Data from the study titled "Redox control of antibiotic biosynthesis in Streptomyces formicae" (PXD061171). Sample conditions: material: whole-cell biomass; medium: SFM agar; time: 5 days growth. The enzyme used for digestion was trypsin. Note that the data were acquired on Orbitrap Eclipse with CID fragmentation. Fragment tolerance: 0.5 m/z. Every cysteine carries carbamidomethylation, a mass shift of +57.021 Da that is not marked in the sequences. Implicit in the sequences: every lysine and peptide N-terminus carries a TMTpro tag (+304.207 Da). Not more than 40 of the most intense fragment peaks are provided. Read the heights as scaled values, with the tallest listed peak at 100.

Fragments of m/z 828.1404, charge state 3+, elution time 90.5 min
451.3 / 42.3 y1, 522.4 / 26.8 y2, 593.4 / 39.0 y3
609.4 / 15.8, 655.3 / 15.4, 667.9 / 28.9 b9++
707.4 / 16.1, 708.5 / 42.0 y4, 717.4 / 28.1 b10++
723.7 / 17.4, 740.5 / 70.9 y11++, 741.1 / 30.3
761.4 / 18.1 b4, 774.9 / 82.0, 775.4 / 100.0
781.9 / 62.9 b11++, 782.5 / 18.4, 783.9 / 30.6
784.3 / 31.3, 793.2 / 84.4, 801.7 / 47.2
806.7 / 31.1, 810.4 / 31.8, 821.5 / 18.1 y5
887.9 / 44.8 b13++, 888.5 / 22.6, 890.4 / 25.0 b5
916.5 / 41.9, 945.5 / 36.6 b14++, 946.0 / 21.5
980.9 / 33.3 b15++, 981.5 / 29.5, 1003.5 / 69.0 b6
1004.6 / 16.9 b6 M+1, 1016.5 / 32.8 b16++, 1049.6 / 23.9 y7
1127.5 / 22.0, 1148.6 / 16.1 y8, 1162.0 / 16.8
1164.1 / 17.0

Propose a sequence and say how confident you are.
DLLDELPPHVEVIDAAK
Confidence: 99%